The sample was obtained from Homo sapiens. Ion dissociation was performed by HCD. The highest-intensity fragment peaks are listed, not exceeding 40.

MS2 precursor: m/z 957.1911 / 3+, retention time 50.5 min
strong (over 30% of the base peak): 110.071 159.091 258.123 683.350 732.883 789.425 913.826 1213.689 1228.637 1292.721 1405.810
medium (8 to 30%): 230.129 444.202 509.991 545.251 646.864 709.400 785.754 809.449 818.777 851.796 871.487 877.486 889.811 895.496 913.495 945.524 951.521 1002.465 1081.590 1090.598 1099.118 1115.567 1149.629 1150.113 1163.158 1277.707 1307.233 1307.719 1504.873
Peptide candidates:
  WAWTKDDVILHVLPLHHVHGVVNAL: 99%
Modifications: none
Calculated monoisotopic mass: 2868.5551 Da
Share of listed intensity explained: 72%
Bond coverage: 12 of 24
From protein: Malonate--CoA ligase ACSF3, mitochondrial (ACSF3, Q4G176)
Protein's organism: Homo sapiens
What each peak is: {"709.400": "y7", "945.524": "y9", "1292.721": "y12", "646.864": "y12++", "1405.810": "y13", "1504.873": "y14", "1099.118": "y20++", "1163.158": "y21++", "1213.689": "y22++", "871.487": "y23+++", "258.123": "b2", "444.202": "b3", "545.251": "b4", "1002.465": "b8", "1228.637": "b10", "683.350": "b11++", "732.883": "b12++", "789.425": "b13++", "1149.629": "b19++", "1090.598": "y20-NH3++", "230.129": "a2", "951.521": "parent-NH3+++", "110.071": "H immonium", "159.091": "W immonium"}